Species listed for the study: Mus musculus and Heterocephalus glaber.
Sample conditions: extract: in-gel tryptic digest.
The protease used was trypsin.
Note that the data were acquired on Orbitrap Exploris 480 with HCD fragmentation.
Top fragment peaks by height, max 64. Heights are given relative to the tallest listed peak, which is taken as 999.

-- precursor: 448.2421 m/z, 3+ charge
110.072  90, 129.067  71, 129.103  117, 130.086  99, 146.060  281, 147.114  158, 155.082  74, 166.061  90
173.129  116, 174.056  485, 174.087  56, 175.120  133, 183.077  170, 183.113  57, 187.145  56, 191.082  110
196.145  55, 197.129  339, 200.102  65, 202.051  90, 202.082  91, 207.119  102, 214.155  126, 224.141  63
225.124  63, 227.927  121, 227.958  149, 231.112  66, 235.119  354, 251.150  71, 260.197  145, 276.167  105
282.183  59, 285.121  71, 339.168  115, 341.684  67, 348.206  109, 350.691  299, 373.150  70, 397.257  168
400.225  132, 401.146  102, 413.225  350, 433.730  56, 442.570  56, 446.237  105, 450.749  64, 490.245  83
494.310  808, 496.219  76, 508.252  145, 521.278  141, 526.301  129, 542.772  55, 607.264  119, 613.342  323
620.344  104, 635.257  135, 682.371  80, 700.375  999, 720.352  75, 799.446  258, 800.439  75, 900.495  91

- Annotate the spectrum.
  175.12 -> y1; 276.17 -> y2; 413.23 -> y3; 207.12 -> y3^2; 613.34 -> y5; 700.38 -> y6; 350.69 -> y6^2; 799.45 -> y7; 400.23 -> y7^2; 900.50 -> y8; 450.75 -> y8^2; 682.37 -> y6-H2O; 341.68 -> y6-H2O^2; 542.77 -> y10-NH3^2; 224.14 -> b2-H2O; 225.12 -> b2-NH3; 339.17 -> b3-NH3; 214.16 -> a2; 442.57 -> precursor-NH3^3; 110.07 -> imm(H)

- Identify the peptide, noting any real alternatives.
  #1 QLNSTVSSLHTR 99%